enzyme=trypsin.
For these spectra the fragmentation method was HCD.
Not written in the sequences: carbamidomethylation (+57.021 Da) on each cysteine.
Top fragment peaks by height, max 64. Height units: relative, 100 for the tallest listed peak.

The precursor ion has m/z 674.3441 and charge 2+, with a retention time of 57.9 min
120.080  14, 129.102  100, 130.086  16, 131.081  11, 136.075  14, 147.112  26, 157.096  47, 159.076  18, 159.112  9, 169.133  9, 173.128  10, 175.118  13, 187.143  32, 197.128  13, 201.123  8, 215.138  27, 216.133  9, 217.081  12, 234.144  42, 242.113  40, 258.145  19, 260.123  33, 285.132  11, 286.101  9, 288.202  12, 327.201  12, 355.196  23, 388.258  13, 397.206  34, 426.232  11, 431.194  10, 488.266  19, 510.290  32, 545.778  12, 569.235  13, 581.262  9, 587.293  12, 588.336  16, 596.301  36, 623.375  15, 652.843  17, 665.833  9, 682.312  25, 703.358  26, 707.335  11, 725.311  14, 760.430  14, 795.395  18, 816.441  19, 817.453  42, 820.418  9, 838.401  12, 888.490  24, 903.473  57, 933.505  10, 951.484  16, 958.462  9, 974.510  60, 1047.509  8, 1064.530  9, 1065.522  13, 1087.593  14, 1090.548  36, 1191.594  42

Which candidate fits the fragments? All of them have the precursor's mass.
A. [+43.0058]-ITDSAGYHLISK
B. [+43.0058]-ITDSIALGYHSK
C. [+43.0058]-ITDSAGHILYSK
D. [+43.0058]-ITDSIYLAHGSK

Best fit: C
Matched b and y ions: 12 for A, 10 for B, 18 for C and 10 for D.

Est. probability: 0.99
Assignments: y1 (147.112); y2 (234.144); y3 (397.206); y4 (510.290); y5 (623.375); y6 (760.430); y7 (817.453); y8 (888.490); y9^2+ (488.266); y10 (1090.548); y10^2+ (545.778); y11 (1191.594); y11^2+ (596.301); b1 (157.096); b2 (258.145); b7 (725.311); b8 (838.401); b9 (951.484); y1-NH3 (130.086); y2-H2O (216.133); y11-H2O^2+ (587.293); a1 (129.102); parent-NH3^2+ (665.833); internal SA-CO (131.081); internal SA (159.076); internal TD (217.081); imm(Y) (136.075)